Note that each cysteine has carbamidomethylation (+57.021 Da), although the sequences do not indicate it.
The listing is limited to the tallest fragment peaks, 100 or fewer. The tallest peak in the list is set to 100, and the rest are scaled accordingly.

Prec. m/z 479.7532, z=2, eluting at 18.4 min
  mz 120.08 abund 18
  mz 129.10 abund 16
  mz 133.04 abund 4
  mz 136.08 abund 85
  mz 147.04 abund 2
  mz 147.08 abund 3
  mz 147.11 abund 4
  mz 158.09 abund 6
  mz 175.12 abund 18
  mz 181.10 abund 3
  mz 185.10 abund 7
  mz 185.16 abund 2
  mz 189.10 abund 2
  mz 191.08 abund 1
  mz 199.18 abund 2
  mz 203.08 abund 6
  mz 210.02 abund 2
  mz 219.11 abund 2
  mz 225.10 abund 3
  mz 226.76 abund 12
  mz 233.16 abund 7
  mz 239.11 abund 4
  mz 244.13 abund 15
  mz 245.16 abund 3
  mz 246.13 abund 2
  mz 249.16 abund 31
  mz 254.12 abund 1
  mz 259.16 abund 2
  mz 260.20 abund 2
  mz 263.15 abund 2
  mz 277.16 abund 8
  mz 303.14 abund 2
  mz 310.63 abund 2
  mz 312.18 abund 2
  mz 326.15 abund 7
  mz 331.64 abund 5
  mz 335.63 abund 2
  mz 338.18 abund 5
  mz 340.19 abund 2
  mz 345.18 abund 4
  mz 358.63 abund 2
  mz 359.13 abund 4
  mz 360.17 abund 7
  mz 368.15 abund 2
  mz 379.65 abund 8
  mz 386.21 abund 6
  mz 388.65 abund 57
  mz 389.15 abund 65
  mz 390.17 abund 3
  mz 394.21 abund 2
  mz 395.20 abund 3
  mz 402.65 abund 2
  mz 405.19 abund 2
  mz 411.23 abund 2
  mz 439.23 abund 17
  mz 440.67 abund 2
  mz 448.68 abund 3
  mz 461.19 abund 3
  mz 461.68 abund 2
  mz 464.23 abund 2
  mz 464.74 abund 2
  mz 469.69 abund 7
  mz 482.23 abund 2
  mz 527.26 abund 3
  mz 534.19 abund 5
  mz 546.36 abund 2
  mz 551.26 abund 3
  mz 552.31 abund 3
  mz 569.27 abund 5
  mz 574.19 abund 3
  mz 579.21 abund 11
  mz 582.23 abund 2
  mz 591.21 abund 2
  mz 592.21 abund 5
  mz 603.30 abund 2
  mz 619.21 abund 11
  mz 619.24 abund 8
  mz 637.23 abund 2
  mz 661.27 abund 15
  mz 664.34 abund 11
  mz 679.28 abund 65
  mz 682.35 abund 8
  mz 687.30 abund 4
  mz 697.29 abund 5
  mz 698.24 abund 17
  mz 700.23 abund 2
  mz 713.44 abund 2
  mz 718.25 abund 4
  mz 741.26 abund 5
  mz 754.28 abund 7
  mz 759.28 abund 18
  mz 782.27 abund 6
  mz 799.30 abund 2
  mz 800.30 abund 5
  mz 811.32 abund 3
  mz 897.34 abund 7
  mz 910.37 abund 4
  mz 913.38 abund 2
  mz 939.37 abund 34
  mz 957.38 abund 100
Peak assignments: 147.08 = y1 +Q | 244.13 = y2 +P | 345.18 = y3 +T | 482.23 = y4 +H | 569.27 = y5 +S | 682.35 = y6 +I | 277.16 = b2 +YL | 464.23 = y4-18 | 551.26 = y5-18 | 664.34 = y6-18 | 249.16 = a2 | 136.08 = immonium Y
Top candidate: YLISHTPQ (confidence 85%); or something else (confidence 15%)
PTMs: none | Monoisotopic mass: 957.4920 Da | Intensity explained: 19% | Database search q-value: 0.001 | Specificity: one end was not made by the enzyme

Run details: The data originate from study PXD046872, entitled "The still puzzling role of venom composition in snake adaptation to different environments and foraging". Venoms from five sympatric pit viper species (Bothrocophias hyoprora, Bothrops taeniatus, Bothrops bilineatus smaragdinus, Bothrops brazili, Bothrops atrox) collected in the wild in the Amazon rainforest were compared. The aim was to see whether venom composition relates to arboreal versus terrestrial habitat or to species dispersal. Venom gland transcriptomes served as the database for shotgun proteomics of venoms pooled per species, each injected three times. enzyme=trypsin. The experiment used Orbitrap Exploris 480 as its mass spectrometer.